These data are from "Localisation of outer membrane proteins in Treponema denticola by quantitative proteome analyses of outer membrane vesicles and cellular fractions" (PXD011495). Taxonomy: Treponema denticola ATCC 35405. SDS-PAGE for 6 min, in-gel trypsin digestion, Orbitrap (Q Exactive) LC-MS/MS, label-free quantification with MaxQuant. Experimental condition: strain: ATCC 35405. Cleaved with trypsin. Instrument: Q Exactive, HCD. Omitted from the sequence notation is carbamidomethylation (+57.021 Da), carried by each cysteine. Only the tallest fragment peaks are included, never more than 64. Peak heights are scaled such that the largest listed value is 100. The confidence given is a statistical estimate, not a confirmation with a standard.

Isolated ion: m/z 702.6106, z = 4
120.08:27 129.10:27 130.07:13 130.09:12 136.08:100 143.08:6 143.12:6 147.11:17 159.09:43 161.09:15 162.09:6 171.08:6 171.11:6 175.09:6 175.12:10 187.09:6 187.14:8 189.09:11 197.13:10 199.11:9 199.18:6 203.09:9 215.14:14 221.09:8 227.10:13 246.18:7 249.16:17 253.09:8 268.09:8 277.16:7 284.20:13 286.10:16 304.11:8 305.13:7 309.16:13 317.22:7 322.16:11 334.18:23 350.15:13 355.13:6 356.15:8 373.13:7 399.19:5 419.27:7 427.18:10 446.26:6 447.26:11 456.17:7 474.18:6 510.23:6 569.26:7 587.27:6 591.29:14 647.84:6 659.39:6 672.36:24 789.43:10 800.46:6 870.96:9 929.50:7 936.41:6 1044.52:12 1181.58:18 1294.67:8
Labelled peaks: 147.11 = y1, 246.18 = y2, 317.22 = y3, 446.26 = y4, 672.36 = y6, 800.46 = y7, 929.50 = y8, 1044.52 = y9, 1181.58 = y10, 591.29 = y10^2, 1294.67 = y11, 647.84 = y11^2, 789.43 = y14^2, 870.96 = y15^2, 189.09 = b2, 304.11 = b3, 129.10 = y1-H2O, 130.09 = y1-NH3, 171.08 = b2-H2O, 286.10 = b3-H2O, 373.13 = b4-H2O, 474.18 = b5-H2O, 587.27 = b6-H2O, 936.41 = b8-H2O, 161.09 = a2, 143.12 = internal-GL-CO, 171.11 = internal-GL, 187.14 = internal-TI-CO, 197.13 = internal-TI-H2O, 199.11 = internal-PE-CO, 215.14 = internal-TI, 221.09 = internal-YG, 227.10 = internal-PE, 249.16 = internal-YL-CO, 253.09 = internal-HD, 277.16 = internal-YL, 284.20 = internal-GLL, 322.16 = internal-WY-CO, 334.18 = internal-LYG, 350.15 = internal-WY, 356.15 = internal-PEE, 427.18 = internal-PEEA, 447.26 = internal-LYGL, 510.23 = internal-HDEK, 136.08 = Y immonium, 159.09 = W immonium
Peptide call: TSDSTIWYLYGLLIHDEKPEEAVK (prob. 99%)
Elemental formula: C129H195N29O41
Precursor mass error: +2.4 ppm
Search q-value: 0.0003
Source protein: TPR domain protein (TDE_1687, Q73M24)
Protein positions: 474-497
Precursor neutral mass: 2806.413 Da